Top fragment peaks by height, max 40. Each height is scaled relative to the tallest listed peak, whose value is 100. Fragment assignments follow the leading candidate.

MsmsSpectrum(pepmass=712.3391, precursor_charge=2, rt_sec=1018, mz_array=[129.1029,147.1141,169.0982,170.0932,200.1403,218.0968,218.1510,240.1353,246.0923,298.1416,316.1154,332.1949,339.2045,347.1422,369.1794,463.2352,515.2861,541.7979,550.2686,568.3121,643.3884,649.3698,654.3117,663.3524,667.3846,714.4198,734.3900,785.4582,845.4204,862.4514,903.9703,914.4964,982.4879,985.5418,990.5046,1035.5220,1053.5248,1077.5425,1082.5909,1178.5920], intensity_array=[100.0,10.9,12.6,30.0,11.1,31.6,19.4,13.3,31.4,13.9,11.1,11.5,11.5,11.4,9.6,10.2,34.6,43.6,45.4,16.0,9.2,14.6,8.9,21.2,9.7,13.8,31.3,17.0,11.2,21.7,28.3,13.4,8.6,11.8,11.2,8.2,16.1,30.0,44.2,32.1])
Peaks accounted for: 129.1029 is y1-H2O, 147.1141 is y1, 200.1403 is y2-H2O, 218.0968 is a2, 218.1510 is y2, 246.0923 is b2, 332.1949 is y3, 347.1422 is b3, 463.2352 is y4, 550.2686 is y5, 663.3524 is y6, 734.3900 is y7, 845.4204 is y8-NH3, 862.4514 is y8, 990.5046 is y9, 1077.5425 is y10, 1178.5920 is y11
Candidate sequences:
- NMTSQQAISMNAK, probability 99%
Modified residues: none
Formula: C56H98N18O21S2
Calculated mass: 1422.6595 Da
Mass error: +2.9 ppm
Share of listed intensity explained: 52%
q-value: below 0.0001
From protein: HlyD family secretion protein (C3Y92_01720, A0A4P6HHR7)
Protein positions: 134-146
Precursor neutral mass: 1422.664 Da

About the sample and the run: The sample was digested using trypsin. The instrument was Orbitrap Exploris 480, and the fragmentation method was HCD.